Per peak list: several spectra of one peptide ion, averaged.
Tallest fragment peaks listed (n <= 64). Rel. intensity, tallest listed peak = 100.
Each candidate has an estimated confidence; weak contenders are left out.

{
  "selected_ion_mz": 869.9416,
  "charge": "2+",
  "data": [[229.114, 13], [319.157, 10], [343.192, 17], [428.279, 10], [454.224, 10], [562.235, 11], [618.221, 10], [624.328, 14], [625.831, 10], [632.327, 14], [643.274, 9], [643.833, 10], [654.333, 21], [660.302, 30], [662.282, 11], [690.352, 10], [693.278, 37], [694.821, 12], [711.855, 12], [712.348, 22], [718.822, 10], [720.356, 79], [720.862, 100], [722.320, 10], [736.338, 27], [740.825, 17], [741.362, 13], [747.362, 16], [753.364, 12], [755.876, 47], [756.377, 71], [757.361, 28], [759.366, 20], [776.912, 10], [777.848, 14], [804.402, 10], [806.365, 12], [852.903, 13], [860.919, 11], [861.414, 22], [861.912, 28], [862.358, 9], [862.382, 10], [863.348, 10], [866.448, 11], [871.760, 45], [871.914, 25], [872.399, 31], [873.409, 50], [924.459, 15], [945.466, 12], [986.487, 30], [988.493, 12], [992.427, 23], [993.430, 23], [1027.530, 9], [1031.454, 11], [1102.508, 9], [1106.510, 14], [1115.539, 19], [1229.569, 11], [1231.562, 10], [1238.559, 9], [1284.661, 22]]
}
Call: LDAPLNEINVHVYQN
Conf.: confident, 99%
Chemical formula: C77H119N21O25 | Calculated monoisotopic mass: 1737.8686 Da | Order taken from the database: L1-D2, P4-L5, H11-N15
Identified fragments: 229.114 -> b2, 454.224 -> int(PLNE), 624.328 -> b6, 643.274 -> y5-NH3, 660.302 -> y5, 720.356 -> y12²⁺, 720.862 -> y12²⁺ iso1, 736.338 -> b7-NH3, 747.362 -> y13-NH3²⁺, 753.364 -> b7, 755.876 -> y13²⁺, 756.377 -> y13²⁺ iso1, 759.366 -> y6, 860.919 -> precursor-H2O²⁺, 861.414 -> precursor-NH3²⁺, 861.912 -> precursor-NH3²⁺ iso1, 866.448 -> b8, 873.409 -> y7, 986.487 -> y8, 1115.539 -> y9, 1229.569 -> y10

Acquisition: Species of origin: Zea mays. Fragmentation used: CID.